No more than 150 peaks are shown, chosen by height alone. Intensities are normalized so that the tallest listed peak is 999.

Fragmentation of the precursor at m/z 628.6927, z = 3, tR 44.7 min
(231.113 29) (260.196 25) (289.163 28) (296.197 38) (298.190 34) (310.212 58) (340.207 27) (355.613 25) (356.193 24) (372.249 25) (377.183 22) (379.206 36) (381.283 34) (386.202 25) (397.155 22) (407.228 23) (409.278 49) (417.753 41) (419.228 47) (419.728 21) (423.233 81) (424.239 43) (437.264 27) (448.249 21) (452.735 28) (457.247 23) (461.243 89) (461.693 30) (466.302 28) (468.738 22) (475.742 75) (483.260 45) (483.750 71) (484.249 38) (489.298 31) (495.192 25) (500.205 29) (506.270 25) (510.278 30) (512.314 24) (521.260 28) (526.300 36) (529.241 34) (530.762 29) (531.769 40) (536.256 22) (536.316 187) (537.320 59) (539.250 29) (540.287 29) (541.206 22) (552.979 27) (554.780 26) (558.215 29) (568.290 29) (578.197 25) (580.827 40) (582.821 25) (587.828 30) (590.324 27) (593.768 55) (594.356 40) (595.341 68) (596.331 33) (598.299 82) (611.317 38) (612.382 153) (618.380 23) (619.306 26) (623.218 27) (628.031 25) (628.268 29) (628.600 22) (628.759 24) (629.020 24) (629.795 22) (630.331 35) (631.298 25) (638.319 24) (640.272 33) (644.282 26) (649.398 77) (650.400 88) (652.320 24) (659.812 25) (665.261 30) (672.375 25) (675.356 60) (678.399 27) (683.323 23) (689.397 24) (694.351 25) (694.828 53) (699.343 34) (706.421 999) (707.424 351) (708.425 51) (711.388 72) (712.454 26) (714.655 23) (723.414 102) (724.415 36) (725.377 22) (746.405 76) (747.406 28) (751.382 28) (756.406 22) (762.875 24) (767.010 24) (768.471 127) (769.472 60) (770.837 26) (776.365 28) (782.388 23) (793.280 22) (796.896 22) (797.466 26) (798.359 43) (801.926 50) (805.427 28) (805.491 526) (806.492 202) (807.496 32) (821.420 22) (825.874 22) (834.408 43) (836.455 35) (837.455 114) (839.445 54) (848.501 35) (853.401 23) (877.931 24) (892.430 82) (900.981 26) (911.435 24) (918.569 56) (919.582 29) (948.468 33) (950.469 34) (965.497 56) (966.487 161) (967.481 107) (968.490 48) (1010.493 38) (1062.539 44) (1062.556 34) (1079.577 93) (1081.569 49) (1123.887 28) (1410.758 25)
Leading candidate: LPVVNAENELVGLITFR
Est. probability: 99%
Bonds covered: 11 of 16
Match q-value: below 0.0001
From protein: Inosine-5'-monophosphate dehydrogenase (guaB, A0AAI8CGY4)
Protein positions: 186-202
Neutral mass: 1883.056 Da
Peak assignments: y6 (706.421); y7 (805.491); y6 iso1 (707.424); y7 iso1 (806.492); y4 (536.316); b9 (966.487); b8 (837.455); b9 iso1 (967.481); b7 (723.414); b10 (1079.577); y3 (423.233); y5 (649.398); y4 iso1 (537.320); b3 (310.212); y8 (918.569); y6 iso2 (708.425); b4 (409.278); b9 iso2 (968.490); b10-NH3 (1062.539); y3 iso1 (424.239); b6 (594.356); int PVV (296.197); b7 iso1 (724.415); a4 (381.283); b9-H2O (948.468); y7 iso2 (807.496); y12-H2O++ (672.375); y6-NH3 (689.397)

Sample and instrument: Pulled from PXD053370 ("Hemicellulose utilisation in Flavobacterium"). Taxonomy: Flavobacterium sp. F52. The sample: strain: DSM2064 (UW101); material: whole cells; medium: minimal A medium with glucose. Digest: trypsin. MS used: Orbitrap Fusion.